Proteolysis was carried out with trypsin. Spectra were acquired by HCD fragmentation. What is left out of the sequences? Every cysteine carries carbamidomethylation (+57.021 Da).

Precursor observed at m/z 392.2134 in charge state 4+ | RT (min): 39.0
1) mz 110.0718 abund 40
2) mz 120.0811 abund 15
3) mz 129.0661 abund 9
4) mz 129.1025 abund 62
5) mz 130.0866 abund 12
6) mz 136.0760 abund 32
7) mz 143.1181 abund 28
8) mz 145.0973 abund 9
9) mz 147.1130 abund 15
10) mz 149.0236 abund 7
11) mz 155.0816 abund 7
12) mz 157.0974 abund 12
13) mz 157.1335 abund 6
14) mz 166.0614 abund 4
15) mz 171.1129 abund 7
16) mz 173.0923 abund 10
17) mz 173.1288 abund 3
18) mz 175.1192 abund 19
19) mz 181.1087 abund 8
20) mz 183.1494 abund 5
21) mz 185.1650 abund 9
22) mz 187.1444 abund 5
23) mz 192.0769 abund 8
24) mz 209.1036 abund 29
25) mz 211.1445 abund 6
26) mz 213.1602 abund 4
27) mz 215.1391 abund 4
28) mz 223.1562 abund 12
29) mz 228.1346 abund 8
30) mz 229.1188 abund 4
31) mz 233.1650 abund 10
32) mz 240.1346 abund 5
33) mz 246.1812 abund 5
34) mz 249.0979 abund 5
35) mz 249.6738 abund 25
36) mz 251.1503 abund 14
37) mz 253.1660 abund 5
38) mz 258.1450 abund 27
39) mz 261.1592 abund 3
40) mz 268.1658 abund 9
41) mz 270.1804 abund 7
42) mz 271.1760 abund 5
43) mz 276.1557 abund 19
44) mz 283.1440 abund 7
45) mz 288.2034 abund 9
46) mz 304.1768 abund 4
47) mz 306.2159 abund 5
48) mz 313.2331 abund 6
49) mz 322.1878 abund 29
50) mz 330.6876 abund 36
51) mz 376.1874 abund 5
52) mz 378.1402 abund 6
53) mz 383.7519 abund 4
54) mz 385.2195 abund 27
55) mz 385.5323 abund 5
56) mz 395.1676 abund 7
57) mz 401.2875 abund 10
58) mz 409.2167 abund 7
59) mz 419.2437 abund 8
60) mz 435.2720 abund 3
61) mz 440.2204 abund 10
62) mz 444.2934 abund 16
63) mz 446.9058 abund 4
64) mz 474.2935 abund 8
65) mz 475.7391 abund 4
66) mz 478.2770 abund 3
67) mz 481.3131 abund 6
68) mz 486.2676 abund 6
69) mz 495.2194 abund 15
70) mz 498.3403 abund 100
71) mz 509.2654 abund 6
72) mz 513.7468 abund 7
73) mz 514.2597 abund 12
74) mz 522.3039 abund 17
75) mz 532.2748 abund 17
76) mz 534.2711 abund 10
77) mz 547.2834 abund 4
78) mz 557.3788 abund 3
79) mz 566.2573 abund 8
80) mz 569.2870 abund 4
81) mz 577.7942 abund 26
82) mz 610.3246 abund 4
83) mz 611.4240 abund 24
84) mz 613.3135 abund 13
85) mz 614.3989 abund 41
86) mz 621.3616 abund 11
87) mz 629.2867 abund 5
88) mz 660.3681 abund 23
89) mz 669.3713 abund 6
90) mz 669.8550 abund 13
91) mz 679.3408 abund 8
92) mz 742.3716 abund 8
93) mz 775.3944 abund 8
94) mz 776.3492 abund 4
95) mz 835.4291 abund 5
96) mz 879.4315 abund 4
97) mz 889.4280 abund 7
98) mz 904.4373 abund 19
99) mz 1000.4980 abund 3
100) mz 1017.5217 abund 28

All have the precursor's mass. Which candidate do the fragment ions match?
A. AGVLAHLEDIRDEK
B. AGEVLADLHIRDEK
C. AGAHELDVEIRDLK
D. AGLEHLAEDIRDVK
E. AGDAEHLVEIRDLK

A fits best.

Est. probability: 99%
Interpreted peaks: 110.0718 (imm. H), 129.0661 (b_2+), 129.1025 (y_1-H2O+), 130.0866 (y_1-NH3+), 147.1130 (y_1+), 228.1346 (b_3+), 258.1450 (y_2-H2O+), 270.1804 (int(GVL)), 276.1557 (y_2+), 322.1878 (int(LAH)), 330.6876 (y_5++), 385.2195 (int(DIR)), 385.5323 (y_9+++), 435.2720 (int(LAHL)), 446.9058 (y_11+++), 495.2194 (int(HLED)), 509.2654 (y_8++), 514.2597 (int(EDIR)), 547.2834 (y_4+), 569.2870 (y_9-NH3++), 577.7942 (y_9++), 613.3135 (y_10++), 660.3681 (y_5+), 669.8550 (y_11++), 775.3944 (y_6+), 904.4373 (y_7+), 1000.4980 (y_8-NH3+), 1017.5217 (y_8+)